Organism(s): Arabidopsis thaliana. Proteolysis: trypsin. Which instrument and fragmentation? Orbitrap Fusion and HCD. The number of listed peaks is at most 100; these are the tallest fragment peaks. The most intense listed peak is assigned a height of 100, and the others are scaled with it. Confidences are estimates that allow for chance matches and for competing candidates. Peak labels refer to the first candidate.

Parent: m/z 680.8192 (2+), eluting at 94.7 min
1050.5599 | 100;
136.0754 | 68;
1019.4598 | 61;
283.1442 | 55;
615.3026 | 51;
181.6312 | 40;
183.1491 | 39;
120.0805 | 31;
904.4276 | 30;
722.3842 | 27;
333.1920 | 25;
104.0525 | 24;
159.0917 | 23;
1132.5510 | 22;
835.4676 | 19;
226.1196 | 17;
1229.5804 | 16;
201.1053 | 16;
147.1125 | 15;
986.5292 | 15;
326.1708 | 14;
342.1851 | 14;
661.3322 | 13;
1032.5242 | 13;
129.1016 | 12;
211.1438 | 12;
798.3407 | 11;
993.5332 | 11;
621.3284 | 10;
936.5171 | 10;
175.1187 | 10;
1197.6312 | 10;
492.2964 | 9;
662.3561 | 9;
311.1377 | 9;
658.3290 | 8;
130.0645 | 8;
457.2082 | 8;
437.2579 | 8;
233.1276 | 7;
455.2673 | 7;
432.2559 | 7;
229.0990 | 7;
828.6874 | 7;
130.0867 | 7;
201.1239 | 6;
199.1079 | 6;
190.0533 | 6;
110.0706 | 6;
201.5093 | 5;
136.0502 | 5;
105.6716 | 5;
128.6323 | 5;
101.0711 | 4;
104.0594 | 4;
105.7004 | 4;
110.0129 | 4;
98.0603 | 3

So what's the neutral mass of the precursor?
M = (m/z − 1.00728) × 2 = 1359.624 Da.

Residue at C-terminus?
Lysine, written K.

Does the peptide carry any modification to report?
The answer is no.

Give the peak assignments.
m/z 104.0525: imm M
m/z 129.1016: y1-H2O
m/z 130.0867: y1-NH3
m/z 147.1125: y1
m/z 159.0917: imm W
m/z 201.1053: a2
m/z 229.0990: b2
m/z 326.1708: internal-PID
m/z 333.1920: y2
m/z 342.1851: b3
m/z 432.2559: y3
m/z 457.2082: b4
m/z 615.3026: y10^2
m/z 661.3322: y5
m/z 904.4276: y7
m/z 1019.4598: y8
m/z 1132.5510: y9
m/z 1229.5804: y10

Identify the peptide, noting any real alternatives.
MPIDGWNDVWK 0.99

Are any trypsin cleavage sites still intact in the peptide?
There are none.

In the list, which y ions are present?
y1, y2, y3, y5, y7, y8, y9 and y10.

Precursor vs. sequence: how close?
Taking 680.8214 as the calculated m/z, the error equals -3.2 ppm.

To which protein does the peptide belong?
Probable inactive ATP-dependent zinc metalloprotease FTSHI 4, chloroplastic (FTSHI4, F4KF14), residues 207 to 217 (shared; other genes: 3).